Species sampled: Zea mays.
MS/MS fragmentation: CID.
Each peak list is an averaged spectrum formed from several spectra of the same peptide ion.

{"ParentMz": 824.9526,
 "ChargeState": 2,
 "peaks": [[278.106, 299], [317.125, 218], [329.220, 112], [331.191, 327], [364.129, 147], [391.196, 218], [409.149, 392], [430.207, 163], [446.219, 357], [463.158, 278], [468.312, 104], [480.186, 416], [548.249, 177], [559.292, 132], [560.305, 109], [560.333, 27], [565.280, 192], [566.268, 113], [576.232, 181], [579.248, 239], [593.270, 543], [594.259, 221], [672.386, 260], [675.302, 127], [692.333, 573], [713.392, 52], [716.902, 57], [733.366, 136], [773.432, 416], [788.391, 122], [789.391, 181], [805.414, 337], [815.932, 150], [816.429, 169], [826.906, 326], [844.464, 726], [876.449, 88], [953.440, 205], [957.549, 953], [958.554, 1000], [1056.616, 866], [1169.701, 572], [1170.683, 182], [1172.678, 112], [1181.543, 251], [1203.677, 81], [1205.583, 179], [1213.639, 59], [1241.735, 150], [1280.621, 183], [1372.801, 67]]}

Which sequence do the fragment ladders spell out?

Precursor at m/z 824.9526 and 2+, hence neutral mass 1647.891 Da.

y-ion series, C-terminus onward, starting at 19.018 (water plus a proton):
y? 331.191: +312.173 = a gap of unknown composition
y? 446.219: +115.028 = D
y? 559.292: +113.073 = L/I
y? 672.386: +113.094 = L/I
y? 773.432: +101.046 = T
y? 844.464: +71.032 = A
y? 957.549: +113.085 = L/I
y? 1056.616: +99.067 = V
y? 1169.701: +113.085 = L/I
Between the last y ion and the whole peptide (MH+): 479.20 = a gap of unknown composition

The b series is read from the N-terminus and starts from a proton (1.007):
b2 278.106: +277.099 = a gap, perhaps N + Y
b3 409.149: +131.043 = M
b4 480.186: +71.037 = A
b5 593.270: +113.084 = L/I
b6 692.333: +99.063 = V
b7 805.414: +113.081 = L/I
b8 876.449: +71.035 = A
b? 1203.677: +327.228 = a gap of unknown composition

Reading, N- to C-terminus: <gap 277.099>MALVLATLLD<gap 312.173> (unresolved stretches are given as masses). Leu and Ile weigh the same, so both are written L.

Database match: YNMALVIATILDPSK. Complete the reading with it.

YN accounts for the 277.099 gap (calc. 277.106).
PSK accounts for the 312.173 gap (calc. 312.180).
Calculated mass 1647.891 Da; observed 1647.891 Da.

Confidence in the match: confident
Fragment ions: 958.554 -> y9 isotope, 957.549 -> y9, 1056.616 -> y10, 844.464 -> y8, 692.333 -> b6, 1169.701 -> y11, 593.270 -> b5, 773.432 -> y7, 480.186 -> b4, 409.149 -> b3, 446.219 -> y4, 805.414 -> b7, 331.191 -> y3, 278.106 -> b2, 463.158 -> b4-NH3, 672.386 -> y6, 317.125 -> internal-NMA, 565.280 -> a5, 576.232 -> b5-NH3, 816.429 -> precursor-NH3^2+, 430.207 -> internal-NMAL, 815.932 -> precursor-H2O^2+, 559.292 -> y5, 675.302 -> b6-NH3, 788.391 -> b7-NH3, 876.449 -> b8, 1203.677 -> b11